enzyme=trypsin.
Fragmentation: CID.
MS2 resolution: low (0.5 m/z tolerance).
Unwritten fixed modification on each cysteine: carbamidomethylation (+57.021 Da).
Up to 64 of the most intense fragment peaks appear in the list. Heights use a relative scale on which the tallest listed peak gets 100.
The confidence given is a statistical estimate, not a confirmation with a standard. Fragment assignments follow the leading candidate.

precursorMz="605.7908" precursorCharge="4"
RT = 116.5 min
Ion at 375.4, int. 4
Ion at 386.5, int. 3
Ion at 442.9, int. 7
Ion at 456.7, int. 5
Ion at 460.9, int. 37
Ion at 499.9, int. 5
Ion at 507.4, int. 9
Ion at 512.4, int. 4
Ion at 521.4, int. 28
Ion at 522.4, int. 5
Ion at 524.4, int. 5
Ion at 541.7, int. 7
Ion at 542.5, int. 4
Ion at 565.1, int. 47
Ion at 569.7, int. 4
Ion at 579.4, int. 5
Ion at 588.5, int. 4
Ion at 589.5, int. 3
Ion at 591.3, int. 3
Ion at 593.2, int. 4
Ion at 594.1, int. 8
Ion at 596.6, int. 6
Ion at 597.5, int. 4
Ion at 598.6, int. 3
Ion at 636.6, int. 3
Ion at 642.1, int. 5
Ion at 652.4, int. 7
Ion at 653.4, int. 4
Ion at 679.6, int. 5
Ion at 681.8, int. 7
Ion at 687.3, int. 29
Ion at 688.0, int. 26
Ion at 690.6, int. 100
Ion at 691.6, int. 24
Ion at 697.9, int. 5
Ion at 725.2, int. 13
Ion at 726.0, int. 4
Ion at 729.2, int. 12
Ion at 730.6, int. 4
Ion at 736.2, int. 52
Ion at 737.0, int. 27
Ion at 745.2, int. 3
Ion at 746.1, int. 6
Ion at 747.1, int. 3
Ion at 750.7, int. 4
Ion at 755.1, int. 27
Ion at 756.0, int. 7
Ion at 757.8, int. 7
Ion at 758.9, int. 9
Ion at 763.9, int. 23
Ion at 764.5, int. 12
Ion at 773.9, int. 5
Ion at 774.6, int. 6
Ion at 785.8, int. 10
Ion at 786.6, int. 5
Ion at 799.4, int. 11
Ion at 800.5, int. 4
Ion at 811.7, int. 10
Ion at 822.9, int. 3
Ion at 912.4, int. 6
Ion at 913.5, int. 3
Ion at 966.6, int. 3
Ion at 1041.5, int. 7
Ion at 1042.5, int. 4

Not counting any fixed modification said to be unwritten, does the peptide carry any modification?
The answer is no.

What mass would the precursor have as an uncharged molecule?
A neutral mass of 2419.134 Da follows from (m/z − 1.00728) × 4.

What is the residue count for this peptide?
21 residues.

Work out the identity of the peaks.
690.6 [y12(2+)]; 460.9 [y12(3+)]; 521.4 [b9(2+)]; 755.1 [y13(2+)]; 763.9 [y20(3+)]; 799.4 [b7]; 811.7 [y14(2+)]; 758.9 [b20(3+)]; 652.4 [b6]; 1041.5 [b9]; 912.4 [b8]; 800.5 [b7+i]; 1042.5 [b9+i]; 653.4 [b6+i]; 966.6 [y16(2+)]; 913.5 [b8+i]; 591.3 [y10(2+)]

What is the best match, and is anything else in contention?
MGDKGYFIEPTVFADVKDEMK, 0.99

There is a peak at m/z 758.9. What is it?
m/z: 758.9 | Ion: b20(3+) | Description: the first 20 residues (MGDKGYFIEPTVFADVKDEM), charge 3+

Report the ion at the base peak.
m/z 690.6 corresponds to y12(2+), i.e. the last 12 residues (PTVFADVKDEMK), charge 2+.

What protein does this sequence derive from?
aldehyde dehydrogenase (NAD(+)) (CGI_10012671, K1QNT7), residues 393 to 413; number of other genes with the same peptide: 2.